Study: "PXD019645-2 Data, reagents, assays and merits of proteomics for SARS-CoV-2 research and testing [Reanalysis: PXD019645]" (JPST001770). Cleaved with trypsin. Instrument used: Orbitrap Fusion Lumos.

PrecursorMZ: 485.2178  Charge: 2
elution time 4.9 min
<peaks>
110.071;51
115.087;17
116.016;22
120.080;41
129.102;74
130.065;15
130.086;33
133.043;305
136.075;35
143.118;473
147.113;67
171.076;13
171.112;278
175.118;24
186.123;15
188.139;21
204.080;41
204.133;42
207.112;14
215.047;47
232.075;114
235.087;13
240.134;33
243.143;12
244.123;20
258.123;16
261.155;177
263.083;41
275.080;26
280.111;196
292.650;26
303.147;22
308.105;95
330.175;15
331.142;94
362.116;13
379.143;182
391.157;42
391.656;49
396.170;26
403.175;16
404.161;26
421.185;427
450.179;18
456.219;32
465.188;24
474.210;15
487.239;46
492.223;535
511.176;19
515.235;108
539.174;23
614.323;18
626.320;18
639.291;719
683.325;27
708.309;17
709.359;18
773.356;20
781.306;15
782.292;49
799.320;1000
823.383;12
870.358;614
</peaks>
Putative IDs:
- VAC(+57.02)FAC(+57.02)GGK (0.99)
Modified residues: carbamidomethylation on C3 and carbamidomethylation on C6
Molecular formula: C40H64N12O12S2
Calculated monoisotopic mass: 968.4208 Da
Error: +0.2 ppm
Matched intensity: 86%
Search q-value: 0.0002
Residues whose order the peaks leave open: none
Fragment matches:
<peaks>
110.071;51 [?]
115.087;17 [?]
116.016;22 [?]
120.080;41 [F immonium]
129.102;74 [y1-H2O]
130.065;15 [?]
130.086;33 [y1-NH3]
133.043;305 [C(cam) immonium]
136.075;35 [?]
143.118;473 [a2]
147.113;67 [y1]
171.076;13 [?]
171.112;278 [b2]
175.118;24 [?]
186.123;15 [y2-H2O]
188.139;21 [?]
204.080;41 [internal AC(+57.02)-CO]
204.133;42 [y2]
207.112;14 [?]
215.047;47 [?]
232.075;114 [internal AC(+57.02)]
235.087;13 [?]
240.134;33 [?]
243.143;12 [y3-H2O]
244.123;20 [?]
258.123;16 [?]
261.155;177 [y3]
263.083;41 [?]
275.080;26 [internal C(+57.02)GG]
280.111;196 [internal C(+57.02)F-CO]
292.650;26 [?]
303.147;22 [a3]
308.105;95 [internal C(+57.02)F]
330.175;15 [?]
331.142;94 [b3]
362.116;13 [?]
379.143;182 [internal AC(+57.02)F]
391.157;42 [?]
391.656;49 [?]
396.170;26 [?]
403.175;16 [y4-H2O]
404.161;26 [y4-NH3]
421.185;427 [y4]
450.179;18 [internal AC(+57.02)FA]
456.219;32 [?]
465.188;24 [?]
474.210;15 [?]
487.239;46 [?]
492.223;535 [y5]
511.176;19 [?]
515.235;108 [?]
539.174;23 [internal C(+57.02)FAC(+57.02)]
614.323;18 [?]
626.320;18 [?]
639.291;719 [y6]
683.325;27 [?]
708.309;17 [?]
709.359;18 [?]
773.356;20 [?]
781.306;15 [?]
782.292;49 [y7-NH3]
799.320;1000 [y7]
823.383;12 [?]
870.358;614 [y8]
</peaks>